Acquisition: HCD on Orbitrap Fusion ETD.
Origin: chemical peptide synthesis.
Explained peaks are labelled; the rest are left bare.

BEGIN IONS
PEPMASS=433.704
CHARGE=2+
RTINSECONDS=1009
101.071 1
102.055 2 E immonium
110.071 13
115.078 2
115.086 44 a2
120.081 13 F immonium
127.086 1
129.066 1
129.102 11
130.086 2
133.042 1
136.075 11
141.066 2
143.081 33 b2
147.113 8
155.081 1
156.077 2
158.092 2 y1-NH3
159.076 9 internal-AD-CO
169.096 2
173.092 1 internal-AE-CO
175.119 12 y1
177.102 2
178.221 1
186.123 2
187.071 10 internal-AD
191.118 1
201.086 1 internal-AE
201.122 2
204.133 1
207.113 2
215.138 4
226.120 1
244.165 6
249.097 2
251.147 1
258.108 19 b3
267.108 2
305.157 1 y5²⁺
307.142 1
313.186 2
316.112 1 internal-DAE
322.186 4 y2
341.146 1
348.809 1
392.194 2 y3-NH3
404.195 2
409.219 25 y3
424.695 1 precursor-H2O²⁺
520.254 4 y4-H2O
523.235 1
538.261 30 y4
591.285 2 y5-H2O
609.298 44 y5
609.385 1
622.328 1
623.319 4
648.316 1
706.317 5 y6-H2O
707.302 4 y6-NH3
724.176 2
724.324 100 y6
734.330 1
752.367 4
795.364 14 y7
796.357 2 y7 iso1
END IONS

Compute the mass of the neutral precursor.
865.393 Da [(m/z − 1.00728) × 2].

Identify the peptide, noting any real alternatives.
1) AADAESFR, 99%

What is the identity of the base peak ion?
Identity of m/z 724.324: y6 - the last 6 residues (DAESFR), charge 1+.

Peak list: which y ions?
y1, y2, y3, y4, y5, y6 and y7.